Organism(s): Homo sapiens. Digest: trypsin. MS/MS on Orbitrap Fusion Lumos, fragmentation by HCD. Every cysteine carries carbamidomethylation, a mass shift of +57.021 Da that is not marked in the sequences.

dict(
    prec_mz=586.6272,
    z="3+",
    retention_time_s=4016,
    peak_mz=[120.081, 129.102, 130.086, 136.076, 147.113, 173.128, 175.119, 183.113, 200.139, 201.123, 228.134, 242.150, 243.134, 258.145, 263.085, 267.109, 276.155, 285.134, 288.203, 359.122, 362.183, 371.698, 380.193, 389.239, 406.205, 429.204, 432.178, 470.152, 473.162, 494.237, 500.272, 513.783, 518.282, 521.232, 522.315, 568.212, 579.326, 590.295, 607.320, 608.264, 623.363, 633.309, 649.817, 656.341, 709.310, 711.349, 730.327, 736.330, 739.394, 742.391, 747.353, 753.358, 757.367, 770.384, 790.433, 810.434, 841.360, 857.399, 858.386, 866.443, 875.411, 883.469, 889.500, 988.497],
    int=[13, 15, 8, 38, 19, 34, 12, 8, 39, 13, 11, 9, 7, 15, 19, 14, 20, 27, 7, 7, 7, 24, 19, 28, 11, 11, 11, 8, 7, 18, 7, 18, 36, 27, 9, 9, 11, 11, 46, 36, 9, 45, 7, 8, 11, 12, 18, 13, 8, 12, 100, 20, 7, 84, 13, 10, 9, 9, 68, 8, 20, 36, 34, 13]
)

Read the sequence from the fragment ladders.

Precursor: m/z 586.6272; charge: 3+; neutral mass: 1756.860 Da.

Beginning at water plus a proton (19.018), read the y ions from the C-terminus:
y1 147.113: +128.095 = K
y2 276.155: +129.042 = E
y3 389.239: +113.084 = L/I
y4 518.282: +129.043 = E
y5 633.309: +115.027 = a gap consistent with D
y6 747.353: +114.044 = N
y7 875.411: +128.058 = Q
y8 988.497: +113.086 = L/I
From the end of the y ladder to the whole peptide (MH+): 769.37 = an unresolved gap

The b series goes from the N-terminus, and its starting value is a proton (1.007):
b2 228.134: +227.127 = a gap that fits A + R, or L/I + N, or Q + V (order open)
b4 494.237: +266.103 = a gap that fits E + H (order open)
b5 607.320: +113.083 = L/I
b6 770.384: +163.064 = Y
b7 883.469: +113.085 = L/I

These steps get as far as <gap 227.127><gap 266.103>LYLQN<gap 115.027>ELEK, leaving the gaps open. I and L are not distinguished.

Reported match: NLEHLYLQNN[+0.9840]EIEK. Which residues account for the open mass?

227.127 = NL (calculated 227.127)
266.103 = EH (calculated 266.102)
115.027 = N[+0.9840] (calculated 115.027)
Total: 1756.863 Da calculated, 1756.860 Da from the precursor.

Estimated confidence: confident
Identified fragments: 129.102 is y1-H2O, 130.086 is y1-NH3, 136.076 is imm(Y), 147.113 is y1, 200.139 is a2, 228.134 is b2, 242.150 is internal LQ, 243.134 is internal LE, 258.145 is y2-H2O, 267.109 is internal EH, 276.155 is y2, 359.122 is internal NN[+0.9840]E, 362.183 is internal LEH-H2O, 380.193 is internal LEH, 389.239 is y3, 429.204 is y7-H2O++, 494.237 is b4, 500.272 is y4-H2O, 518.282 is y4, 579.326 is a5, 590.295 is b5-NH3, 607.320 is b5, 633.309 is y5, 730.327 is y6-NH3, 742.391 is a6, 747.353 is y6, 753.358 is b6-NH3, 757.367 is y12-NH3++, 770.384 is b6, 857.399 is y7-H2O, 858.386 is y7-NH3, 866.443 is b7-NH3, 875.411 is y7, 883.469 is b7, 988.497 is y8